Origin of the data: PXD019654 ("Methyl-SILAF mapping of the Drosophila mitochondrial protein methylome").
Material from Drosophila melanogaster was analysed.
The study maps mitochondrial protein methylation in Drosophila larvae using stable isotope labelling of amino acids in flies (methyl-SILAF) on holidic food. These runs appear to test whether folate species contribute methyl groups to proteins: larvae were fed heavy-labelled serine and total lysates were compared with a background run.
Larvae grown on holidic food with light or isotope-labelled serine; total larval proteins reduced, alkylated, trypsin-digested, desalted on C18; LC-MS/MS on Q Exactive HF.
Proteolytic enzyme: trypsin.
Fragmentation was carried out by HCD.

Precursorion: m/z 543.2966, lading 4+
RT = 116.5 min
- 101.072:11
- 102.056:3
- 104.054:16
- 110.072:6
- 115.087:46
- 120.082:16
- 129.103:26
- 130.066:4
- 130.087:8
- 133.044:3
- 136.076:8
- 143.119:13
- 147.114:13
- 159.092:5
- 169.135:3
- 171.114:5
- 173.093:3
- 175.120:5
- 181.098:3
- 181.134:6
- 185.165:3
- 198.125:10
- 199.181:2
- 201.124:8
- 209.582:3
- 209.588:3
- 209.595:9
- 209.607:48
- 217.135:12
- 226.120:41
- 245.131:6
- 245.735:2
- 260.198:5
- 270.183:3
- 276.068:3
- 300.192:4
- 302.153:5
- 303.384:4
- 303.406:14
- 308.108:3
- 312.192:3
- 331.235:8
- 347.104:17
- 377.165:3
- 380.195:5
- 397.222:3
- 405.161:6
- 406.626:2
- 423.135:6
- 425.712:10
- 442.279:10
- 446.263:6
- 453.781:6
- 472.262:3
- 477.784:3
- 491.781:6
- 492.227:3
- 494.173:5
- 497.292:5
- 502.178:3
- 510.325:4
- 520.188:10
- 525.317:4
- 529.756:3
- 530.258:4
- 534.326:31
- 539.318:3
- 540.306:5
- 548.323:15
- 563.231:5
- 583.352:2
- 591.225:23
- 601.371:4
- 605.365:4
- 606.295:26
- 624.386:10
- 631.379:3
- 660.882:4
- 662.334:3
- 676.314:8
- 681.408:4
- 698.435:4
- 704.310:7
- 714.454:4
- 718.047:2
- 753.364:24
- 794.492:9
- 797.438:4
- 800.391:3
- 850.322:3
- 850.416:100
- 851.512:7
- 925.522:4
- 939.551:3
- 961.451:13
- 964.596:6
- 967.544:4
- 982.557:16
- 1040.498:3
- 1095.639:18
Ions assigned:
| m/z | ion |
|---|---|
| 101.072 | Q immonium |
| 104.054 | M immonium |
| 120.082 | F immonium |
| 129.103 | y1-H2O+ |
| 130.087 | y1-NH3+ |
| 133.044 | C(cam) immonium |
| 147.114 | y1+ |
| 260.198 | y2+ |
| 270.183 | internal-VGL |
| 302.153 | internal-GLM |
| 331.235 | y3+ |
| 347.104 | internal-C(cam)DA |
| 380.195 | b4-NH3+ |
| 397.222 | b4+ |
| 405.161 | internal-PFC(cam) |
| 423.135 | internal-FC(cam)D |
| 425.712 | y7++ |
| 446.263 | y4+ |
| 491.781 | b10++ |
| 494.173 | internal-FC(cam)DA |
| 520.188 | internal-PFC(cam)D |
| 525.317 | b5+ |
| 529.756 | y9-NH3++ |
| 530.258 | y9-NH3++ 13C |
| 539.318 | b11-H2O++ |
| 548.323 | b11++ |
| 591.225 | internal-PFC(cam)DA |
| 606.295 | y5+ |
| 624.386 | b6+ |
| 660.882 | b13++ |
| 681.408 | b7+ |
| 704.310 | internal-PFC(cam)DAI |
| 753.364 | y6+ |
| 794.492 | b8+ |
| 850.416 | y7+ |
| 961.451 | y8-NH3+ |
| 982.557 | b10+ |
| 1095.639 | b11+ |
Peptide call: KGPNKVGLMGIPQPFC(cam)DAIK, 99%
Modified residues: carbamidomethylation on C16; Molecular formula: C97H160N26O26S2; Monoisotopic mass: 2169.1439 Da; Precursor mass error: +6.2 ppm; Intensity explained: 52%; Bonds covered: 14 of 19; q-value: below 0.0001; Measured neutral mass: 2169.157 Da; Stretches of unproven order: K1-N4, M9-G10, P12-Q13